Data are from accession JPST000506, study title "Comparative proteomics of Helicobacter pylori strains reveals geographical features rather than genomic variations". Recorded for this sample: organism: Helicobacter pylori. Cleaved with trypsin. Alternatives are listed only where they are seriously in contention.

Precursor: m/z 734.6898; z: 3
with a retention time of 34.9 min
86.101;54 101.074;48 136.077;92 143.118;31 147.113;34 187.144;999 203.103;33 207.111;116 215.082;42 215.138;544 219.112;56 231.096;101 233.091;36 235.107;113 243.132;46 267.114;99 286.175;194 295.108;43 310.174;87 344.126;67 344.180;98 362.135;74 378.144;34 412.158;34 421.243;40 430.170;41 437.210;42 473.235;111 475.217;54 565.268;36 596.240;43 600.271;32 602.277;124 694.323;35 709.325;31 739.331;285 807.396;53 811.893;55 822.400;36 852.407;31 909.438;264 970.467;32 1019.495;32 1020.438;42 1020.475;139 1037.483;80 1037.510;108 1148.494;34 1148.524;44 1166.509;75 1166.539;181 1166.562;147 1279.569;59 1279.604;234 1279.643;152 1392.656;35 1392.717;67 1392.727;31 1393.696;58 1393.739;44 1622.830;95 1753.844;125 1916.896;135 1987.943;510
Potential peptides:
1. TLAYMTEIIEQGIHEYYK (0.55)
2. TLAYMTELIEQGIHEYYK (0.45)
Assigned peaks, assuming the first:
- a2, 187.144
- b2, 215.138
- y16, 1987.943
- y5, 739.331
- y7, 909.438
- b3, 286.175
- y9, 1166.539
- y10, 1279.643
- y8-NH3, 1020.475
- y15, 1916.896
- y14, 1753.844
- y4, 602.277
- internal AY-CO, 207.111
- internal AY, 235.107
- y3, 473.235
- y8, 1037.510
- internal TE, 231.096
- internal YM-CO, 267.114
- internal TEI, 344.180
- y13, 1622.830
- Y immonium, 136.077
- y2, 310.174
- internal MTE, 362.135
- y11, 1392.717
- internal MTE-H2O, 344.126
- y13²⁺, 811.893
- internal MTEI, 475.217
- internal EI, 243.132
- y9-H2O, 1148.524
- internal YM, 295.108
- internal GIHE, 437.210
- internal HEY, 430.170
- internal HEY-H2O, 412.158
- y1, 147.113
- internal TE-CO, 203.103
- y8-H2O, 1019.495